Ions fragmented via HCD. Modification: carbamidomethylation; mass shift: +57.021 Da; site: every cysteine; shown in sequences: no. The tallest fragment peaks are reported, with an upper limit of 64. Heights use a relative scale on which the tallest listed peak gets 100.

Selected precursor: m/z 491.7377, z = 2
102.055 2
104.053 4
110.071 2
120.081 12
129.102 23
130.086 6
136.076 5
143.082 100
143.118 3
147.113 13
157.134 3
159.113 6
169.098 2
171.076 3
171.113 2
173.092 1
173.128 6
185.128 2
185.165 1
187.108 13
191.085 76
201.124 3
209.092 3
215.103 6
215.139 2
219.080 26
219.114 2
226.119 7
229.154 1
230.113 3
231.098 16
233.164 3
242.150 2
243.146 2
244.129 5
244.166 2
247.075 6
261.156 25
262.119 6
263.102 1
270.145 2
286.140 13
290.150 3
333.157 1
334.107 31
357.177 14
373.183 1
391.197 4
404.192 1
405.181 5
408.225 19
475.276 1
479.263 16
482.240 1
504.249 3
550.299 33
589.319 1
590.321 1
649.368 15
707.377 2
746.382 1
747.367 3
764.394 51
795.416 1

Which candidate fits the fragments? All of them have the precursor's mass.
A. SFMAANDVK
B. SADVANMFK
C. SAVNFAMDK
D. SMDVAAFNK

D (SMDVAAFNK). Looking at matched b and y ions, we get 1 for A, 1 for B, 1 for C and 9 for D.

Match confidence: confident
Matched peaks: internal AA at 143.08, a2 at 191.09, y7 at 764.39, y5 at 550.30, b3 at 334.11, b2 at 219.08, y2 at 261.16, y1-18 at 129.10, y3 at 408.23, y4 at 479.26, y6 at 649.37, internal DVAA at 357.18, y1 at 147.11, internal DVA at 286.14, internal DV-28 at 187.11, Imm-F at 120.08, internal MD at 247.08, internal DV at 215.10, y1-17 at 130.09, internal FN at 262.12, y2-17 at 244.13, y3-17 at 391.20, Imm-M at 104.05, y7-17 at 747.37, internal AAF at 290.15, internal VA-28 at 143.12, y2-18 at 243.15, internal AF at 219.11, internal VAA at 242.15, internal VA at 171.11, internal AFN at 333.16, internal AAFN at 404.19, y7-18 at 746.38